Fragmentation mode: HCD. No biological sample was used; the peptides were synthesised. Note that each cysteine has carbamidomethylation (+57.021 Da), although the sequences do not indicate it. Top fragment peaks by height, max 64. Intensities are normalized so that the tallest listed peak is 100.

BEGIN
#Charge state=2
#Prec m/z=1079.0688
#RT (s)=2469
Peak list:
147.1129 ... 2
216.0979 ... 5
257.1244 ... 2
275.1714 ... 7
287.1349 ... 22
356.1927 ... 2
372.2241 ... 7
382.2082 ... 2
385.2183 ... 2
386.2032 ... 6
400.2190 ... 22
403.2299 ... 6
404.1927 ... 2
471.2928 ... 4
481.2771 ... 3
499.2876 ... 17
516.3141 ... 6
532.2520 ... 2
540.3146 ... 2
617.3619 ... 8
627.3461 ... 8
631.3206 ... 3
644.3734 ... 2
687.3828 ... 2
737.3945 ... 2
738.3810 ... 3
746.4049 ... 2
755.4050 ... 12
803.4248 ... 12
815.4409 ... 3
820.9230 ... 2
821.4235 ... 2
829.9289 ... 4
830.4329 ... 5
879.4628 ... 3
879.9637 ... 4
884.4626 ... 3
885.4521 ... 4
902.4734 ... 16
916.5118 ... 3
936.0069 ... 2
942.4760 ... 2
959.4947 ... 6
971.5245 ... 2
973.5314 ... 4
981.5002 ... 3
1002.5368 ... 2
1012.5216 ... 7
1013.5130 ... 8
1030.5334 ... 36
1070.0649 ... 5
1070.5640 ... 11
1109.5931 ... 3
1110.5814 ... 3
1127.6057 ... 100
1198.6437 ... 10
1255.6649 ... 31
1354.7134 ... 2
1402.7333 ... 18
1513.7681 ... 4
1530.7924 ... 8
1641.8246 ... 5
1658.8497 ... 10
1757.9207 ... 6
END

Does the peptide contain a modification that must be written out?
None.

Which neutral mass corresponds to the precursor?
2156.123 Da, calculated as (m/z − 1.00728) × 2.

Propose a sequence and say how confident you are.
SQAIVQQFGAPGGLGETLQQK
Probability correct: 0.99
Not ruled out: none

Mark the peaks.
147.1129 y1, 275.1714 y2, 403.2299 y3, 516.3141 y4, 617.3619 y5, 746.4049 y6, 803.4248 y7, 916.5118 y8, 973.5314 y9, 1198.6437 y12, 1255.6649 y13, 1402.7333 y14, 1530.7924 y15, 1658.8497 y16, 829.9289 y16 2+, 1757.9207 y17, 879.4628 y17 2+, 936.0069 y18 2+, 971.5245 y19 2+, 216.0979 b2, 287.1349 b3, 400.2190 b4, 499.2876 b5, 627.3461 b6, 755.4050 b7, 902.4734 b8, 959.4947 b9, 1030.5334 b10, 1354.7134 b14, 1641.8246 b17, 385.2183 y3-H2O, 386.2032 y3-NH3, 1110.5814 y11-NH3, 1513.7681 y15-NH3, 820.9230 y16-H2O 2+, 821.4235 y16-NH3 2+, 382.2082 b4-H2O, 481.2771 b5-H2O, 737.3945 b7-H2O, 738.3810 b7-NH3, 884.4626 b8-H2O, 885.4521 b8-NH3, 942.4760 b9-NH3, 1012.5216 b10-H2O, 1013.5130 b10-NH3, 372.2241 a4, 471.2928 a5, 1002.5368 a10, 1070.0649 parent-H2O 2+, 1070.5640 parent-NH3 2+, 257.1244 internal QQ, 356.1927 internal VQQ, 404.1927 internal QQF, 830.4329 y16 2+ isotope, 879.9637 y17 2+ isotope